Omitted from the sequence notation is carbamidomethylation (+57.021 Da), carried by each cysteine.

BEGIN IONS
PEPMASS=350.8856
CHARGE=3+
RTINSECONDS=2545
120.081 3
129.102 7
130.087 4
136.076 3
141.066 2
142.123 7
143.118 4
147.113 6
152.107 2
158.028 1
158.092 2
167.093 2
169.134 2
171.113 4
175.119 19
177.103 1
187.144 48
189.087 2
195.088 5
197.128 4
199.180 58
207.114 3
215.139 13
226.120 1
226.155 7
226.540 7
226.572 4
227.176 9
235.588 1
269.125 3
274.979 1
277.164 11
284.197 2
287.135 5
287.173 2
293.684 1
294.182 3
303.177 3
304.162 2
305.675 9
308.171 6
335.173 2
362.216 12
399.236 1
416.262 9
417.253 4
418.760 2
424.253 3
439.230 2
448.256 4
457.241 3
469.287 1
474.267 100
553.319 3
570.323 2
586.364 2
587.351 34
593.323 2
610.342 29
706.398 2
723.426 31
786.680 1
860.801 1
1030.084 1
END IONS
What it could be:
- ITILGHIQR 99%
Modified residues: none; Molecular formula: C47H83N15O12; Calculated monoisotopic mass: 1049.6346 Da; Precursor mass error: +0.4 ppm; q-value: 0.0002; From protein: ATP-dependent 6-phosphofructokinase (pfkA, A0ABX5QTH5); Protein positions: 245-253; Organism: Fervidobacterium changbaicum
Peaks accounted for:
y_1-NH3 158.092
y_1 175.119
a_2 187.144
b_2-H2O 197.128
b_2 215.139
y_4++ 277.164
ILG internal 284.197
y_2 303.177
y_5++ 305.675
LGH internal 308.171
y_6++ 362.216
y_3-NH3 399.236
y_3 416.262
y_7++ 418.760
y_8++ 469.287
y_4 553.319
y_5 610.342
y_6-NH3 706.398
y_6 723.426

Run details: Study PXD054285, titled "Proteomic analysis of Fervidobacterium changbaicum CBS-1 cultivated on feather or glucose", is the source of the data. The material is from Fervidobacterium changbaicum. Conditions of this sample: strain: CBS-1; genome: CP026721. Proteolysis was carried out with trypsin. The instrument used was Orbitrap Exploris 480.